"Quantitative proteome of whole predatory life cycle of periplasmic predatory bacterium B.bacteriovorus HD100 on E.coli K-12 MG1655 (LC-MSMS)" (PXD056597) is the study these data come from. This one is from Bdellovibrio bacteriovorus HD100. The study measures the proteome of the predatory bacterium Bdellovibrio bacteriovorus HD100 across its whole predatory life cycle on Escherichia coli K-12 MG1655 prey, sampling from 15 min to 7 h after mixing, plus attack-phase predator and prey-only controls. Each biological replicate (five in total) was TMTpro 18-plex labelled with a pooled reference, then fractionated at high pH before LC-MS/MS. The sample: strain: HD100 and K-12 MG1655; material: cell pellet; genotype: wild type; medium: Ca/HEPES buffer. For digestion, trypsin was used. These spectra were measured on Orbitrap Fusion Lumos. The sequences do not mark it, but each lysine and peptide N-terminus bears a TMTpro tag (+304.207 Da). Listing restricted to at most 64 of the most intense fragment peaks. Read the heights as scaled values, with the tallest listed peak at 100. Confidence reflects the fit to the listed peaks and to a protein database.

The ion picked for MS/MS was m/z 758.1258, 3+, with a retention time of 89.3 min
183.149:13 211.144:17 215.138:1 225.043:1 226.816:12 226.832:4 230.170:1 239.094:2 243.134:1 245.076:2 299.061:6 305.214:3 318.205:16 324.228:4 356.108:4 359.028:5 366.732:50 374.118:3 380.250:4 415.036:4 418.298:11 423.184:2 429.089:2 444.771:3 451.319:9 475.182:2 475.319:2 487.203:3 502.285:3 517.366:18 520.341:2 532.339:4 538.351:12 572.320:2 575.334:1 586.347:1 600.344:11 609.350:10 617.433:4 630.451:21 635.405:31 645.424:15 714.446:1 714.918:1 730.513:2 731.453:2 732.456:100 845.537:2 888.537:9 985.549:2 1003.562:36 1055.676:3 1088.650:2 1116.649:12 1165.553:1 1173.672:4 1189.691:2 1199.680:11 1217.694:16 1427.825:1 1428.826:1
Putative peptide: LVLEEDLTPLLPPSK - confident
Formula: C93[13C]14H180N18[15N]4O30
Calculated monoisotopic mass: 2271.3587 Da
Error: -1.4 ppm
Share of listed intensity explained: 79%
Backbone bonds with an ion: 12 of 14
Protein match: Phosphoglucosamine mutase (glmM, Q6MLS4)
Location: 139-153
Species: Bdellovibrio bacteriovorus
Residues the ladder does not order: P9-L10
Labelled peaks: 451.319 -> y1 | 538.351 -> y2 | 635.405 -> y3 | 318.205 -> y3(2+) | 732.456 -> y4 | 366.732 -> y4(2+) | 845.537 -> y5 | 1055.676 -> y7 | 418.298 -> b1 | 517.366 -> b2 | 630.451 -> b3 | 888.537 -> b5 | 1003.562 -> b6 | 1116.649 -> b7 | 1217.694 -> b8 | 1427.825 -> b10 | 520.341 -> y2-H2O | 714.446 -> y4-H2O | 985.549 -> b6-H2O | 1199.680 -> b8-H2O | 1088.650 -> a7 | 1189.691 -> a8 | 183.149 -> PL-CO internal | 211.144 -> PL internal | 215.138 -> LT internal | 243.134 -> LE internal | 245.076 -> ED internal | 324.228 -> PLL internal | 356.108 -> EED-H2O internal | 374.118 -> EED internal | 487.203 -> LEED internal | 305.214 -> tag ion | 1428.826 -> b10 iso1